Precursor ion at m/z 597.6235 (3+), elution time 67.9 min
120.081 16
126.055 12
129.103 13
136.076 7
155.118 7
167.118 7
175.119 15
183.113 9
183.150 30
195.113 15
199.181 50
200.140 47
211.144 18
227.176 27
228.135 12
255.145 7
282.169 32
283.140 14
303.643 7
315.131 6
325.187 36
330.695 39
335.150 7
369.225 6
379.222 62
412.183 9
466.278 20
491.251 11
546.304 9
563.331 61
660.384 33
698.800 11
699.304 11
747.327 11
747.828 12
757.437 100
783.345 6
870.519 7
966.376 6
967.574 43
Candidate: LLAPGQEVFDDDRC[Carbamidomethyl]R (secure)
Modified residues: carbamidomethylation on C14; Formula: C75H119N23O26S; Monoisotopic mass: 1789.8417 Da; Mass error: +3.9 ppm; Bonds covered: 7 of 14; Protein match: Mucin-2 (Fcgbp, E9Q9C6); Taxon: Mus musculus; Observed mass: 1789.849 Da; Order taken from the database: G5-D11
Fragment assignments: 175.12 (y1); 335.15 (y2); 491.25 (y3); 303.64 (y4 2+); 698.80 (y11 2+); 747.33 (y12 2+); 227.18 (b2); 966.38 (y7-NH3); 199.18 (a2); 120.08 (imm F); 699.30 (y11 2+ isotope); 747.83 (y12 2+ isotope)
Probable co-eluting peptide: NLPLPPPPPPR, 2+, precursor 597.85. Ions: 228.14 (b2); 325.19 (b3); 369.23 (y3); 466.28 (y4); 563.33 (y5); 660.38 (y6); 757.44 (y7); 870.52 (y8); 967.57 (y9)

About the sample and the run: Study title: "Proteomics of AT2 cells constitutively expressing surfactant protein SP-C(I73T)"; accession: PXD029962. The sample is from Mus musculus. The sample: strain: C57BL/6J; material: isolated lung alveolar type 2 cells; genotype: wild type (WT/CreERT). Proteins were proteolysed with trypsin. Measured on Q Exactive HF (HCD).